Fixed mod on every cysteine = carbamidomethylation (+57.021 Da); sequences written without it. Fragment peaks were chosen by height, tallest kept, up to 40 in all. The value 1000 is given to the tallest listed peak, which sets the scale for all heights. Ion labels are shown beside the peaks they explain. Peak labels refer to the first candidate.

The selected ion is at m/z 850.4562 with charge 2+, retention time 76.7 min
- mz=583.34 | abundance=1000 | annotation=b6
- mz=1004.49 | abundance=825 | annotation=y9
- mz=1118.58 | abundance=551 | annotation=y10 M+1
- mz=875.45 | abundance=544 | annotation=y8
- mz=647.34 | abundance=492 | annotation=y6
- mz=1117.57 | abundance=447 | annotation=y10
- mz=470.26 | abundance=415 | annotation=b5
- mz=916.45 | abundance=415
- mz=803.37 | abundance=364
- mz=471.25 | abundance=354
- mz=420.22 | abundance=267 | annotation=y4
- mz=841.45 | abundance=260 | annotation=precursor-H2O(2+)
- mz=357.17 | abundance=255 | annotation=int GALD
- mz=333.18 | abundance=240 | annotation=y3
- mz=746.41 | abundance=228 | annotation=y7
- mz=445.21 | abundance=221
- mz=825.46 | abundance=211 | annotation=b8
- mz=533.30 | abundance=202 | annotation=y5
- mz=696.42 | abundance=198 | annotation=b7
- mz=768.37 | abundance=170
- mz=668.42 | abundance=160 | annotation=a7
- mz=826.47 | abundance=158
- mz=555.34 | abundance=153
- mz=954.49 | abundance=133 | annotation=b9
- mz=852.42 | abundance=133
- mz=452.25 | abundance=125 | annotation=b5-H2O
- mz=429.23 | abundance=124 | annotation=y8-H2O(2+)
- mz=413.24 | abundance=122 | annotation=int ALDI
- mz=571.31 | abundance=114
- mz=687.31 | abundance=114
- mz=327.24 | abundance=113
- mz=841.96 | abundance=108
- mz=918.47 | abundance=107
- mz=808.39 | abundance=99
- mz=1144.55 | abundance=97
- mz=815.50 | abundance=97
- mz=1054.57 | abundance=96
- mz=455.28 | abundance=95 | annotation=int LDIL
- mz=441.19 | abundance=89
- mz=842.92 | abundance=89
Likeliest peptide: LGALDILEEVNLSGTR - confident
Modified residues: none; Calculated mass: 1698.9152 Da; Mass error: -10.2 ppm; Explained intensity: 69%; Residues the ladder does not order: L1-D5, G14-R16

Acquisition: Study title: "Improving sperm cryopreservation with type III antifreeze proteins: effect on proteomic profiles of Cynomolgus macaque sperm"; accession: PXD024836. Recorded for this sample: organism: Macaca fascicularis; material: sperm. Proteins were digested with trypsin. Instrument used: timsTOF Pro.